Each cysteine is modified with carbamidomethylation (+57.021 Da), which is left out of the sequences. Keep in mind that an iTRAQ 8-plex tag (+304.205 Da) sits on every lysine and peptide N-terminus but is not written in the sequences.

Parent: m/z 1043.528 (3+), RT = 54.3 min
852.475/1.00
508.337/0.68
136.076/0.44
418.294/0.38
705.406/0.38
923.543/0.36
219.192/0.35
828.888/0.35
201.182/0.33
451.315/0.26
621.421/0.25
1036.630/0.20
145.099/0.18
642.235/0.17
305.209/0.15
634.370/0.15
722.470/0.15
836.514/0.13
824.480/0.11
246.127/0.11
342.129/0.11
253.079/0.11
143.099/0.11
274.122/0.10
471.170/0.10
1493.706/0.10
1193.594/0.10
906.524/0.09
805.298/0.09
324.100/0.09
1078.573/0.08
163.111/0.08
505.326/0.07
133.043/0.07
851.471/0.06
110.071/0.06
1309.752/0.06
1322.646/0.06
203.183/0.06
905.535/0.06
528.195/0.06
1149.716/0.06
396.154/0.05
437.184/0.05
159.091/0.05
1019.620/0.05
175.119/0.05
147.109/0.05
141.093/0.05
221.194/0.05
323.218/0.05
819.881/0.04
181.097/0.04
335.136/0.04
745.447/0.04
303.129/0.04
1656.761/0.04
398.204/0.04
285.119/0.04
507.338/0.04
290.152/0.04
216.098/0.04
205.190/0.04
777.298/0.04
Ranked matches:
1. ISEAFPEDEGNYYCIISNTIGK - 0.99
Explained intensity: 72%
Bonds covered: 19 of 21
Precursor neutral mass: 3127.562 Da
Residues whose order the peaks leave open: P6-E7, G10-N11
Assigned peaks: imm(C(cam)) 133.043, imm(Y) 136.076, NT internal 216.098, CI-CO internal 246.127, CI internal 274.122, SNT-H2O internal 285.119, SNT internal 303.129, tag ion 305.209, YC internal 324.100, GNY internal 335.136, PED internal 342.129, b1 418.294, YCI internal 437.184, y1 451.315, PEDE internal 471.170, b2 505.326, y2 508.337, PEDEG internal 528.195, y3 621.421, b3 634.370, PEDEGN internal 642.235, b4 705.406, y4 722.470, a5 824.480, y5 836.514, b5 852.475, y6-H2O 905.535, y6-NH3 906.524, y6 923.543, y7 1036.630, b7 1078.573, y8 1149.716, b8 1193.594, y9 1309.752, b9 1322.646, b11 1493.706, b12 1656.761

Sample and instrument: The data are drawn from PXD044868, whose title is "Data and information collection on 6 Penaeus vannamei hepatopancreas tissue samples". Organism(s): Penaeus vannamei. The sample: material: hepatopancreas; treatment: white spot syndrome virus infection; time: 12 h post infection. enzyme=trypsin. Acquisition instrument: Q Exactive HF.